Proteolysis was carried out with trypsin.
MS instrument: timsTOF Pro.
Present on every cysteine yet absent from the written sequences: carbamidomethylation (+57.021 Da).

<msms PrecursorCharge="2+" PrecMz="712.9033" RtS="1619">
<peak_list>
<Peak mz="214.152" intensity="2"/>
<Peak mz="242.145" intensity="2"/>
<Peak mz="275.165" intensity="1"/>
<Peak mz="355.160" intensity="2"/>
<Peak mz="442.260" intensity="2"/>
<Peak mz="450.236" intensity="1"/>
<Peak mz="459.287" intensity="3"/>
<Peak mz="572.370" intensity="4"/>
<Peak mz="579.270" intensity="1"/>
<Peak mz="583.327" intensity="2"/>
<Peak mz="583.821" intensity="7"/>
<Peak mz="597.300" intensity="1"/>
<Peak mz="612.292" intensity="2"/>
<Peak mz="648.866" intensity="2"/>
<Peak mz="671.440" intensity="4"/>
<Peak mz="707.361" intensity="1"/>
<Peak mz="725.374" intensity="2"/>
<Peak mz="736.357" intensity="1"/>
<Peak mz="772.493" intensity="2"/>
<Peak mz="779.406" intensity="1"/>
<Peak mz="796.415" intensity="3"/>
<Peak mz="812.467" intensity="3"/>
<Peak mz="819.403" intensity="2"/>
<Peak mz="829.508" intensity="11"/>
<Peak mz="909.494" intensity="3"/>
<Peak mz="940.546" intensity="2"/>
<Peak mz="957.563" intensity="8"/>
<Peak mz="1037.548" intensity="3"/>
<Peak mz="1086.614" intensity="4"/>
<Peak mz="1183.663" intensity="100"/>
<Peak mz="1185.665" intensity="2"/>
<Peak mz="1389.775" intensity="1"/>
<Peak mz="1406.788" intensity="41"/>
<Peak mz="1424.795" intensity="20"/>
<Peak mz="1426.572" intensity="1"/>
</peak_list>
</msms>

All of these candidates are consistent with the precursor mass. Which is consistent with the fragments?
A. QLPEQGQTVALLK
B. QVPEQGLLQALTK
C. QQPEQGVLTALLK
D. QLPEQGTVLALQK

Select D (QLPEQGTVLALQK).

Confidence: confident
Labelled peaks: 275.165 -> y2 | 459.287 -> y4 | 572.370 -> y5 | 671.440 -> y6 | 772.493 -> y7 | 829.508 -> y8 | 957.563 -> y9 | 1086.614 -> y10 | 1183.663 -> y11 | 648.866 -> y12++ | 242.145 -> b2 | 1037.548 -> b10 | 442.260 -> y4-NH3 | 812.467 -> y8-NH3 | 940.546 -> y9-NH3 | 583.327 -> y11-H2O++ | 583.821 -> y11-NH3++ | 450.236 -> b4-H2O | 579.270 -> b5-NH3 | 736.357 -> b7-H2O | 214.152 -> a2 | 1424.795 -> p | 355.160 -> int(PEQ) | 612.292 -> int(PEQGTV)